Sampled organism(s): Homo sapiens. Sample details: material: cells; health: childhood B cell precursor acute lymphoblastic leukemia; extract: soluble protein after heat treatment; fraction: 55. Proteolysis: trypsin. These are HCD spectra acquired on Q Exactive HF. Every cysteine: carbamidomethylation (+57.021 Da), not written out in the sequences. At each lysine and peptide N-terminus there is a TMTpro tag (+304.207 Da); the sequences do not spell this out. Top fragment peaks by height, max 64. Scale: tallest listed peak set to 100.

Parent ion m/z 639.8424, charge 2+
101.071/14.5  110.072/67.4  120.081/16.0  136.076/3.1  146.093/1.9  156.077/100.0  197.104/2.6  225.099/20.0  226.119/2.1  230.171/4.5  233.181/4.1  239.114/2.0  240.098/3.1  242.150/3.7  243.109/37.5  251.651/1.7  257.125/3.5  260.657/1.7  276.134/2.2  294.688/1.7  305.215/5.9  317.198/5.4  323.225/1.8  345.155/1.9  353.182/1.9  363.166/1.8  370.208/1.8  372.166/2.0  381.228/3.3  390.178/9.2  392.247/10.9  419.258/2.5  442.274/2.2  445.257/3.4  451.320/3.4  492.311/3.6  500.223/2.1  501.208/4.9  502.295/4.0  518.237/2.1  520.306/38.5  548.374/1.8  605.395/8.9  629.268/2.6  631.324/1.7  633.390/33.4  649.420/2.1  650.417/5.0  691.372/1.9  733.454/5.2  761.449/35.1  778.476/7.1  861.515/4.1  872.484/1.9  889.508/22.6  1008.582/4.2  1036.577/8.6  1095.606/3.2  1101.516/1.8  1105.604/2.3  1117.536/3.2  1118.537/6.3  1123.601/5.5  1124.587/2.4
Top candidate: SQLQQFSH
Confidence: almost certain, 99%
Calculated mass: 1277.6689 Da; Explained intensity: 85%; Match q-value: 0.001; From protein: Zinc finger CCCH domain-containing protein 4 (ZC3H4, Q9UPT8); Protein positions: 954-961; Species: Homo sapiens
Fragment matches: y1 (156.077), imm. H (110.072), b2 (520.306), y2 (243.109), b4 (761.449), b3 (633.390), b5 (889.508), y2-H2O (225.099), imm. F (120.081), imm. Q (101.071), b1 (392.247), y3 (390.178), a3 (605.395), b6 (1036.577), whole tag (305.215), b7 (1123.601), a4 (733.454), y4-NH3 (501.208), a6 (1008.582), a5 (861.515), b2-H2O (502.295), internal-QL (242.150), a2 (492.311), internal-QQ (257.125), a7 (1095.606), y5-NH3 (629.268), b7-H2O (1105.604), internal-QF (276.134), y4 (518.237), y4-H2O (500.223), y3-H2O (372.166), internal-QFS-H2O (345.155), b5-NH3 (872.484), internal-QFS (363.166), internal-QLQ (370.208), prec-NH3++ (631.324)